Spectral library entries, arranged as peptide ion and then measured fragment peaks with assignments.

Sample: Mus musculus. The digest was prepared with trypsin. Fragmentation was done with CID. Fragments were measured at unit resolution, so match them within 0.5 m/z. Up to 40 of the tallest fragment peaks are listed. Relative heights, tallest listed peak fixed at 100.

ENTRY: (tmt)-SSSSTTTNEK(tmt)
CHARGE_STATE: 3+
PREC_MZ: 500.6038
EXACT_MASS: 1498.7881
310.2(3)(y3^2)  352.1(5)  360.7(5)(y4^2)  376.2(19)(y1)  377.2(2)(y1 isotope)
381.7(8)  390.7(7)(b6^2)  402.7(4)  423.1(3)  432.2(24)(b7-H2O^2)
441.1(7)(b7^2)  446.1(2)  448.2(4)  459.6(2)  462.0(2)
464.2(2)  465.4(45)  468.5(9)  474.4(3)  476.9(2)
480.1(14)  482.9(21)  484.2(3)  487.2(2)(y2-H2O)  488.2(5)(y2-NH3)
488.8(100)  489.9(6)  491.5(10)  494.5(40)(precursor-H2O^3)  505.2(10)(y2 or y7^2)
545.1(2)  554.0(7)  562.7(23)(b9^2)  602.1(4)  619.2(7)(y3)
633.4(2)  679.1(3)  703.3(5)(y4-NH3)  780.1(5)  881.2(2)
Chance of being right: 0.99

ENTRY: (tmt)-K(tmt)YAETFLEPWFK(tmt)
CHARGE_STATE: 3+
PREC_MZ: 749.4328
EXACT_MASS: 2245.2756
376.3(8)(y1)  403.9(14)(y4^2)  447.3(4)  475.7(5)(b4^2)  523.3(13)(y2)
526.3(8)(b5^2)  585.6(4)  599.8(18)(b6^2)  609.2(7)  656.3(24)(b7^2)
657.1(5)  658.7(19)  659.5(4)  707.3(5)  709.4(10)(y3)
721.0(100)(b8^2)  723.2(6)  724.0(5)  731.7(4)  733.3(5)
734.4(4)  737.3(5)  740.6(4)  743.4(11)(precursor-H2O^3)  769.6(7)(b9^2)
793.0(5)  800.3(4)  806.4(44)(y4)  807.4(9)(y4 isotope)  809.2(4)
836.7(7)  865.3(5)  900.3(7)  935.3(8)  935.9(9)(b11^2)
936.6(4)  1048.6(4)(y6)  1311.6(4)  1440.8(8)(b8)  1441.9(6)(b8 isotope)
Chance of being right: 0.99

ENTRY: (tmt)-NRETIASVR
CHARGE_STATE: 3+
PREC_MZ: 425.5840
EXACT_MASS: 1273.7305
158.1(1)  175.2(3)(y1)  250.6(2)(b2^2)  301.1(2)  315.1(2)
322.9(2)  357.2(1)  361.1(2)(y3)  372.3(3)  390.1(100)
393.6(3)  399.0(4)  404.5(1)  405.6(1)  408.0(2)
410.9(9)  413.9(2)  415.6(2)  419.7(11)(precursor-H2O^3)  420.9(1)
432.1(5)(y4)  433.1(1)(y4 isotope)  457.6(1)  487.3(1)  492.3(3)(b7-H2O^2)
501.2(8)(b7^2)  531.2(1)  536.8(3)  541.8(3)(b8-H2O^2)  545.2(2)(y5)
550.8(7)(b8^2)  559.5(10)  560.8(3)  646.2(2)  713.1(1)
775.3(1)
Chance of being right: 0.99